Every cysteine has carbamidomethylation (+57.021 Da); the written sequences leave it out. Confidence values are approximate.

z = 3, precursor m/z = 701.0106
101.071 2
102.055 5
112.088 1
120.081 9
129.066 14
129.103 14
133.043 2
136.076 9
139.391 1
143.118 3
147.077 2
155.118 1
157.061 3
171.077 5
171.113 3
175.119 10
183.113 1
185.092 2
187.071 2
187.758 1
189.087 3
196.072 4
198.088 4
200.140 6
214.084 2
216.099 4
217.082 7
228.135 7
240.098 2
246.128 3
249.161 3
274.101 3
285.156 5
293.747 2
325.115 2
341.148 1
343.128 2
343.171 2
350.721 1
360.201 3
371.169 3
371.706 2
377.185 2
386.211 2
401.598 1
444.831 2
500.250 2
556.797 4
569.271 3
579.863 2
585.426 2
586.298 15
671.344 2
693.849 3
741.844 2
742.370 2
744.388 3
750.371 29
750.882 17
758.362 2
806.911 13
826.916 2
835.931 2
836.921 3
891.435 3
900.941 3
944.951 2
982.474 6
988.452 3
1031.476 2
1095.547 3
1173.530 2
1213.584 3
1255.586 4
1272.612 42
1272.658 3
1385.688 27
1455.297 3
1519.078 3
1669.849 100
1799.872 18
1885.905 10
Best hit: AGSSEGLNICIQERPENAR
Confidence: 0.99
Next best: -
Mods: only the fixed ones
Calculated monoisotopic mass: 2100.0018 Da
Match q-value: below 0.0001
From protein: Carbohydrate kinase, FGGY family protein (FUT82_04330, A0A0B7GVZ8)
Precursor neutral mass: 2100.010 Da
Peaks accounted for: 1669.849 [y14]; 1272.612 [y10]; 750.371 [y12 2+]; 1385.688 [y11]; 586.298 [y5]; 129.066 [b2]; 806.911 [y13 2+]; 175.119 [y1]; 1885.905 [y16]; 228.135 [LN internal]; 217.082 [SE internal]; 200.140 [LN-CO internal]; 982.474 [y8-NH3]; 285.156 [GLN internal]; 102.055 [immonium E]; 1255.586 [y10-NH3]; 556.797 [y9 2+]; 216.099 [b3]; 198.088 [b3-H2O]; 891.435 [y15-NH3 2+]; 143.118 [GL-CO internal]; 189.087 [SE-CO internal]; 1095.547 [y9-NH3]; 360.201 [y3]; 569.271 [y5-NH3]; 171.113 [GL internal]; 371.706 [y6 2+]; 187.071 [EG internal]; 101.071 [a2]; 133.043 [immonium C(cam)]; 758.362 [b14 2+]; 500.250 [y8 2+]; 826.916 [y14-NH3 2+]; 343.171 [y3-NH3]; 112.088 [immonium R-NH3]; 341.148 [PEN internal]

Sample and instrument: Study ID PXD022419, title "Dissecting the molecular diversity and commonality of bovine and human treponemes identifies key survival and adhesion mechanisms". Sample details: material: cell pellet. The protease used was trypsin. MS/MS acquired on Q Exactive.